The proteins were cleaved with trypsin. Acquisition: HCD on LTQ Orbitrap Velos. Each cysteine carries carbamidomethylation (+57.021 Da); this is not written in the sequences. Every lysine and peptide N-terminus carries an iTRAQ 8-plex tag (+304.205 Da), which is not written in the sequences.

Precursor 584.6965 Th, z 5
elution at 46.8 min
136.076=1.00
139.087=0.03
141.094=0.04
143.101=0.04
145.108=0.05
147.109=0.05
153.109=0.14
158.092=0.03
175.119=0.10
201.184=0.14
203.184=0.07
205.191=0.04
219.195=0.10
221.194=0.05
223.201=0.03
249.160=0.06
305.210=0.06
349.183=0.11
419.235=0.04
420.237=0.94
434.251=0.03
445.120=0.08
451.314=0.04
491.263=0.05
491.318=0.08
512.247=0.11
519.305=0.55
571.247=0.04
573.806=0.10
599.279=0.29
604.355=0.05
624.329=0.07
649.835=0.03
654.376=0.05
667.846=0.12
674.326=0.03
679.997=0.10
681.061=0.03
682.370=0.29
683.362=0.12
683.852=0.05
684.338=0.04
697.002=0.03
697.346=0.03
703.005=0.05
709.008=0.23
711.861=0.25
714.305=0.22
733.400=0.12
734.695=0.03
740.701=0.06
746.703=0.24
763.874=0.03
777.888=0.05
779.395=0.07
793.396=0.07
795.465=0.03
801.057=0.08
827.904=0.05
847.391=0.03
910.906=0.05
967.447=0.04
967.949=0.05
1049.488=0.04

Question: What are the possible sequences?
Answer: DVYLSPRDDGYSTKDSYSSR - 99%

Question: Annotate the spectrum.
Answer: 136.08: imm(Y), 420.24: b1+, 519.31: b2+, 599.28: y5+, 682.37: b3+, 711.86: b10++, 746.70: y17+++, 709.01: y16+++, 714.31: y6+, 683.36: b3+ isotope, 667.85: y9++, 512.25: y4+, 349.18: y3+, 175.12: y1+, 573.81: y7++, 680.00: y15+++, 801.06: y18+++, 491.32: a2+, 624.33: y8++, 793.40: b11++, 305.21: tag ion, 654.38: a3+, 827.90: b12-H2O++, 777.89: y11++, 158.09: y1-NH3+

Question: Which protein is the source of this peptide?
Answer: RNA-binding motif protein, X chromosome (Rbmx, Q4V898, Rattus norvegicus), residues 204 to 223 (other genes whose proteins hold it: 3).

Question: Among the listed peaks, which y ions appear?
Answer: y1, y3, y4, y5, y6, y7, y8, y9, y11, y15, y16, y17 and y18.

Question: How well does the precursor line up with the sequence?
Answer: Referenced to the computed m/z of 584.6974, the error is -1.6 ppm.

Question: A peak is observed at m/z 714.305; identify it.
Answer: m/z 714.305 is due to y6+, that is, the last 6 residues (DSYSSR), charge 1+.